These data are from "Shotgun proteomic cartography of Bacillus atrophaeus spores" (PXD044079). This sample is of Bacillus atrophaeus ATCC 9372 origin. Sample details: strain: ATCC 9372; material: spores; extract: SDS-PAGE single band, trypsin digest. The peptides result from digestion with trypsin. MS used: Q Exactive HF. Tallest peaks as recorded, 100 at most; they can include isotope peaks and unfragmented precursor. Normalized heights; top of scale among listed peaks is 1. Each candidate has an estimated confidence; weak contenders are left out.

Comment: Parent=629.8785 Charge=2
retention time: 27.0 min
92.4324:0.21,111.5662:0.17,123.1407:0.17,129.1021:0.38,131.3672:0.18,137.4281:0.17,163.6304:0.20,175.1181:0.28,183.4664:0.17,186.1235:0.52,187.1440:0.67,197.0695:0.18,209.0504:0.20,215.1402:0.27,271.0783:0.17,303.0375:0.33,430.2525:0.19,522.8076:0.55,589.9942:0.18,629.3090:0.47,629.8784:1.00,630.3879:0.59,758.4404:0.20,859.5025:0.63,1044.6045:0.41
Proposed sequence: TLGKTDLQVKR (very likely, 90%)
Elemental formula: C54H99N17O17
Calculated monoisotopic mass: 1257.7405 Da
Precursor mass error: +1.6 ppm
Explained intensity: 56%
Protein: Ion channel associated enzyme (BATR1942_20010, A0ABM5M4F4)
Position in protein: 6-16
Species: Bacillus atrophaeus
Peak assignments: 175.1181 y1; 186.1235 internal GK; 187.1440 a2; 215.1402 b2; 430.2525 y7++; 522.8076 y9++; 629.8784 prec++; 758.4404 y6; 859.5025 y7; 1044.6045 y9